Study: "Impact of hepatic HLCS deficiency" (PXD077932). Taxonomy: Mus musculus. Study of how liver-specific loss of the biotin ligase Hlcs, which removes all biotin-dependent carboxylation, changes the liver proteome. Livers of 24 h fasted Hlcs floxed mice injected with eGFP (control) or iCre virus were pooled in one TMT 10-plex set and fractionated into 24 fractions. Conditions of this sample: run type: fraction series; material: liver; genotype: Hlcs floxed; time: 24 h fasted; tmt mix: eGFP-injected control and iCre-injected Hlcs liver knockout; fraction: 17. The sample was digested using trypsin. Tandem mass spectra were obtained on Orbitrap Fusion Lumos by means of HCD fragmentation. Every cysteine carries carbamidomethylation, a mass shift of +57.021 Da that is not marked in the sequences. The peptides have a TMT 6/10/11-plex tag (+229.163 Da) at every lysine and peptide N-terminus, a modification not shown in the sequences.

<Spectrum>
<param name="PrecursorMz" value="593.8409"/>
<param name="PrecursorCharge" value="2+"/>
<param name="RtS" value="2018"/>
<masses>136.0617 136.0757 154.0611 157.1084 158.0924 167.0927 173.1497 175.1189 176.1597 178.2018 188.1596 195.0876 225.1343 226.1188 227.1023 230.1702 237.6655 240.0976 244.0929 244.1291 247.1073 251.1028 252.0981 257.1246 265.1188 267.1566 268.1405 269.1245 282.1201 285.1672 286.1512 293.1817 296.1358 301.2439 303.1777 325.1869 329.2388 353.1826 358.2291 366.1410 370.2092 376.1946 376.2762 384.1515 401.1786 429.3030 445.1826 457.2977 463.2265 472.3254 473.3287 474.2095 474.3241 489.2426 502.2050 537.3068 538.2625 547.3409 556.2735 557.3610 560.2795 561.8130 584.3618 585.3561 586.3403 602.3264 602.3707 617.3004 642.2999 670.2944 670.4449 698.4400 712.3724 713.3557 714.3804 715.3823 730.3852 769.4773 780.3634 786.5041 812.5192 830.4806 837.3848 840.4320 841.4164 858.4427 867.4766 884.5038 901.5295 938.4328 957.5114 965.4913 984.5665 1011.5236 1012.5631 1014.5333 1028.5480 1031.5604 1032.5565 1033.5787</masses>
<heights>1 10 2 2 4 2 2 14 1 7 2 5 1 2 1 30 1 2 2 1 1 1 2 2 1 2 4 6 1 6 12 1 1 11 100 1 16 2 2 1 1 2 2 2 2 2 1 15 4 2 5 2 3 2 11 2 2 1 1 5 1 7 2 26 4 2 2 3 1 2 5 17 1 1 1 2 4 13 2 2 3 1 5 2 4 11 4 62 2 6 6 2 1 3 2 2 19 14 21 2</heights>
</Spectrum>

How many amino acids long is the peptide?
8 residues long.

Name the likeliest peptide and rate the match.
VQQLADQR (firm, 99%)

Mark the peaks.
157.1084 y1-H2O | 158.0924 y1-NH3 | 175.1189 y1 | 230.1702 intact tag | 244.0929 internal-DQ | 257.1246 internal-QQ | 285.1672 y2-H2O | 286.1512 y2-NH3 | 301.2439 a1 | 303.1777 y2 | 329.2388 b1 | 370.2092 internal-QQL | 401.1786 y3-NH3 | 429.3030 a2 | 457.2977 b2 | 489.2426 y4 | 557.3610 a3 | 585.3561 b3 | 602.3264 y5 | 670.4449 a4 | 698.4400 b4 | 712.3724 y6-H2O | 713.3557 y6-NH3 | 730.3852 y6 | 769.4773 b5 | 840.4320 y7-H2O | 841.4164 y7-NH3 | 858.4427 y7 | 867.4766 b6-NH3 | 884.5038 b6 | 984.5665 a7 | 1012.5631 b7

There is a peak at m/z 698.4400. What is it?
Peak m/z 698.4400 -> b4: the first 4 residues (VQQL), charge 1+.

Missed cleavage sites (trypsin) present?
None present.

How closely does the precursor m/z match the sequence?
Calc. m/z 593.8407, error +0.3 ppm.

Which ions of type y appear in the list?
y1, y2, y4, y5, y6 and y7.